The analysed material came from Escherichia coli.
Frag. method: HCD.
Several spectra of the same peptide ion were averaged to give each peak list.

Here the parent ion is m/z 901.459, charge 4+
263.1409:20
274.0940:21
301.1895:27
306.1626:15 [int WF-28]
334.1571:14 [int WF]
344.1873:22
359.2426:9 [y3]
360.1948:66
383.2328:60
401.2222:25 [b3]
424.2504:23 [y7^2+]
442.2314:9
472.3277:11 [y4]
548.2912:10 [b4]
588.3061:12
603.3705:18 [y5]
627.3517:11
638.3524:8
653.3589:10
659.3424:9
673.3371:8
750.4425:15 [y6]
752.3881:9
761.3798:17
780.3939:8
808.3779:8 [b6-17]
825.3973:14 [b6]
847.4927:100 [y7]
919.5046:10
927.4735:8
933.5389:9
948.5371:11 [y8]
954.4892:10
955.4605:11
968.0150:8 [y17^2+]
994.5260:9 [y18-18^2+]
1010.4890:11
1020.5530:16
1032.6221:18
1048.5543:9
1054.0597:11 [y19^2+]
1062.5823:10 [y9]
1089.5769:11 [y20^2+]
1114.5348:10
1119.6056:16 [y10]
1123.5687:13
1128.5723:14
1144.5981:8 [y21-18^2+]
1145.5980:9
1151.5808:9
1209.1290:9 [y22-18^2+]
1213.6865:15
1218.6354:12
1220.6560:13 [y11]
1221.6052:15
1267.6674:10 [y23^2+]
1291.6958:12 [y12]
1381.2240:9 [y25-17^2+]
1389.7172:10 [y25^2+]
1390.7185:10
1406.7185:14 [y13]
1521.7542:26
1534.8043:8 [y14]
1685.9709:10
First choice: TLWFYNPFVEQATATWLKDATGNTPFMLIAR [0.99]
Modifications: none
Theoretical neutral mass: 3601.8068 Da
Matched intensity: 44%
Backbone bonds with an ion: 19 of 30
Protein's organism: Escherichia coli
Order not shown by the fragments: T1-W3, Y5-N6, P7-F8, V9-Q11, T13-A14, T15-L17, I29-R31